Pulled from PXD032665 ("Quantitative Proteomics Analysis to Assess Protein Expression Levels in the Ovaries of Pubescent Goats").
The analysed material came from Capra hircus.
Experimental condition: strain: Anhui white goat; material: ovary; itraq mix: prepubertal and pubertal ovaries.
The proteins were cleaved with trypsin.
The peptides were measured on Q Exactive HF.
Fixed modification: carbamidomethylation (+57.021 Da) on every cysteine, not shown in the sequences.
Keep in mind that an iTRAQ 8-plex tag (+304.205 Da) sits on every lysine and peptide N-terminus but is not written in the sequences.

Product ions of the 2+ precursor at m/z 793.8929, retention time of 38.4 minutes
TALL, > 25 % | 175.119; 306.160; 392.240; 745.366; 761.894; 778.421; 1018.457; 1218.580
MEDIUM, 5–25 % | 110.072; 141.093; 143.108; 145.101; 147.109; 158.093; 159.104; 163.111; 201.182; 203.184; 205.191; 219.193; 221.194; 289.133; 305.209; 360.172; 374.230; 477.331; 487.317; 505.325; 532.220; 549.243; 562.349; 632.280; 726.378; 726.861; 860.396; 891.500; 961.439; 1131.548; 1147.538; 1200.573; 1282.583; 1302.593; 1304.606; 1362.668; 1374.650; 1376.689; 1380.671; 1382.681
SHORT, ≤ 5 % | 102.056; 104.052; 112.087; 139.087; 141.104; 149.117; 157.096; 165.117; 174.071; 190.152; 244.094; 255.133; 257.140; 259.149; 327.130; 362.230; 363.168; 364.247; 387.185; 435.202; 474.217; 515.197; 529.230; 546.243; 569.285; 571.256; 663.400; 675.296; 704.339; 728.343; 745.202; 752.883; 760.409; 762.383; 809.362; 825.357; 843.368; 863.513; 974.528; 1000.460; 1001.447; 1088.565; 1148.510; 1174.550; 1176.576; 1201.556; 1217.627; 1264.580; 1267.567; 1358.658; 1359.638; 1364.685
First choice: SLGTDLM[Oxidation]NEMR, 0.99
Mods: oxidation on M7 | Formula: C57[13C]7H111N18[15N]O23S2 | Theoretical neutral mass: 1585.7747 Da | Precursor error: -2.2 ppm | Matched intensity: 46%
Peaks accounted for: y6-CH4SO 745.366, y2 306.160, y1 175.119, b1 392.240, parent-CH4SO²⁺ 761.894, b5 778.421, y9-CH4SO 1018.457, y10-CH4SO 1131.548, b2 505.325, y1-NH3 158.093, y4 549.243, b6 891.500, y5-CH4SO 632.280, y4-NH3 532.220, tag ion 305.209, y2-NH3 289.133, b3 562.349, a2 477.331, y8-CH4SO 961.439, y7-CH4SO 860.396, b2-H2O 487.317, Imm-R-NH3 112.087, y6 809.362, b4 663.400, a1 364.247, b5-H2O 760.409, y3 435.202, Imm-M 104.052, b9-NH3 1264.580, Imm-E 102.056, a6 863.513, internal LGTD 387.185, b9-CH4SO 1217.627